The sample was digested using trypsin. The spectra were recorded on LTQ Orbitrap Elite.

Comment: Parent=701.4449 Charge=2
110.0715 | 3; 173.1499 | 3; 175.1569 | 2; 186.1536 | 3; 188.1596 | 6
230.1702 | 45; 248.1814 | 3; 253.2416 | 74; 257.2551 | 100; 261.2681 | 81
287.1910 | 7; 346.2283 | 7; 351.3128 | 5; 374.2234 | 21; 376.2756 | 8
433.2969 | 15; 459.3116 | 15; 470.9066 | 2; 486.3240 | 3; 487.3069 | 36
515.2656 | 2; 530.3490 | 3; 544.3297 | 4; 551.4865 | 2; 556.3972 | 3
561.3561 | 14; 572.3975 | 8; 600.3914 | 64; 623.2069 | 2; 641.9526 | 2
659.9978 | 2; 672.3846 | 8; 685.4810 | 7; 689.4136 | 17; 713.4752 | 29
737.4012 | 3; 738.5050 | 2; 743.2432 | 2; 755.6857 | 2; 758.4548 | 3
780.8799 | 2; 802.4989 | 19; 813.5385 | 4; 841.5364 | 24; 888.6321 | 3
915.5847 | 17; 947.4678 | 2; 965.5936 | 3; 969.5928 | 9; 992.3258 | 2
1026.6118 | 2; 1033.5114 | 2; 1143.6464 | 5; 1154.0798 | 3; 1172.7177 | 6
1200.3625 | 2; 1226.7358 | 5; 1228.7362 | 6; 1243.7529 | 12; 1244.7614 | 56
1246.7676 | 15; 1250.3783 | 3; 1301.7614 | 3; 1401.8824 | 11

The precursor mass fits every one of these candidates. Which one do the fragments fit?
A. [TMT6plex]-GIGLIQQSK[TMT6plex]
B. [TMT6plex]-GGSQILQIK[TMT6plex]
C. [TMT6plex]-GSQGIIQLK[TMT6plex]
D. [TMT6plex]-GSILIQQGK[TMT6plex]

D, [TMT6plex]-GSILIQQGK[TMT6plex].

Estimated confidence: very high, 99%
Marked peaks: y1 +K[TMT6plex] (376.28), y2 +G (433.30), y3 +Q (561.36), y4 +Q (689.41), y5 +I (802.50), y6 +L (915.58), b1 +[TMT6plex]-G (287.19), b2 +S (374.22), b3 +I (487.31), b4 +L (600.39), b5 +I (713.48), b6 +Q (841.54), b7 +Q (969.59), b8 +G (1026.61), y3-17 (544.33), y4-17 (672.38), a2 (346.23), a3 (459.31), a4 (572.40), a5 (685.48), a6 (813.54), prec (1401.88), whole tag (230.17)